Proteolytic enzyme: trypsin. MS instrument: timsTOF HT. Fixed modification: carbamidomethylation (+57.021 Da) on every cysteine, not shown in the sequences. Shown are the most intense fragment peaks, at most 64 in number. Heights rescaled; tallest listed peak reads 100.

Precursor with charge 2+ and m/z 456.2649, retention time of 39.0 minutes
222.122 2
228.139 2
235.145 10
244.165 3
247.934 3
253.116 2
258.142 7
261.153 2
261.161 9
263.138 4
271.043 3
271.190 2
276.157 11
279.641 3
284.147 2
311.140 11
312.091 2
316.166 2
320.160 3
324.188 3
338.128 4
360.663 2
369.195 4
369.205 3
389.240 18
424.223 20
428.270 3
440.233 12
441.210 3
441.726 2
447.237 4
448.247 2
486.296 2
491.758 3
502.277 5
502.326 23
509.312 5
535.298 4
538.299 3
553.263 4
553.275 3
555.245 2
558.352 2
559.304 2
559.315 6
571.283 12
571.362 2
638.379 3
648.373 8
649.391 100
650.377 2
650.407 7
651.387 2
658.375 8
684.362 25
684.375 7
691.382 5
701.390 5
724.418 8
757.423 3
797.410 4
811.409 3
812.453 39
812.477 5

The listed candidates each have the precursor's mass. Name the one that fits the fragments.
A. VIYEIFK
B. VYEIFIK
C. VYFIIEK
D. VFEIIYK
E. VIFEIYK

C, i.e. VYFIIEK.

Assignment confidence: 99%
Annotation: 649.391 y_5, 812.453 y_6, 502.326 y_4, 424.223 int(YFI), 389.240 y_3, 311.140 int(YF), 276.157 y_2, 235.145 a_2, 261.161 int(FI), 258.142 y_2-H2O, 263.138 b_2